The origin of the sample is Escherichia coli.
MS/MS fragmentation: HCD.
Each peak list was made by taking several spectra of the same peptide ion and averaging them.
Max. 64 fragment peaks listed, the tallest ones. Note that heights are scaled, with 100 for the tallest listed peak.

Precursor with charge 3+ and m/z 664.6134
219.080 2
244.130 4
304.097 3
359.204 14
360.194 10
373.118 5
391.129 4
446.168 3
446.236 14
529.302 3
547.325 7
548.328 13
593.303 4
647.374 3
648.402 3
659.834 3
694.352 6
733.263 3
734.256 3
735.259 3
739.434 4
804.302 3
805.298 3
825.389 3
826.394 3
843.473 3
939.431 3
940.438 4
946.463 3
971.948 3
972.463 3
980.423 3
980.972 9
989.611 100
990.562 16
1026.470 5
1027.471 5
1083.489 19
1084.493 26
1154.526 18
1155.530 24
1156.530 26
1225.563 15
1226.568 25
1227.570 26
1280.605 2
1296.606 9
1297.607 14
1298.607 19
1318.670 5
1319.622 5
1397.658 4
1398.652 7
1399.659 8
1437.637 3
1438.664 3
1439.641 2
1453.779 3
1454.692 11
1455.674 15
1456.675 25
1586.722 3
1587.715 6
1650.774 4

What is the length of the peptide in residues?
The peptide has 20 residues.

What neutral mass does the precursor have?
1990.818 Da, from (m/z − 1.00728) × 3.

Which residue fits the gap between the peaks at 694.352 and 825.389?
With a residue mass of 131.040, methionine (M) matches the gap of 131.037.

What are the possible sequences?
GDMSM(ox)GTAAAGSNMTFSPSR
Confidence: 0.99

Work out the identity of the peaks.
int TAA	244.130
b3	304.097
y3	359.204
b4-H2O	373.118
b4	391.129
y4	446.236
y5	593.303
y6	694.352
y7	825.389
y7 13C	826.394
y8	939.431
y9	1026.470
y9 13C	1027.471
y10	1083.489
y10 13C	1084.493
y11	1154.526
y11 13C	1155.530
y11 13C2	1156.530
y12	1225.563
y13	1296.606
y13 13C	1297.607
y13 13C2	1298.607
y14	1397.658
y15-NH3	1437.637
y15-NH3 13C	1438.664

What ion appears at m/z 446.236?
The ion observed at m/z 446.236 is y4. It represents the last 4 residues (SPSR), charge 1+.

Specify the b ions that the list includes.
b3 and b4.

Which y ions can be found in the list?
y3, y4, y5, y6, y7, y8, y9, y10, y11, y12, y13 and y14.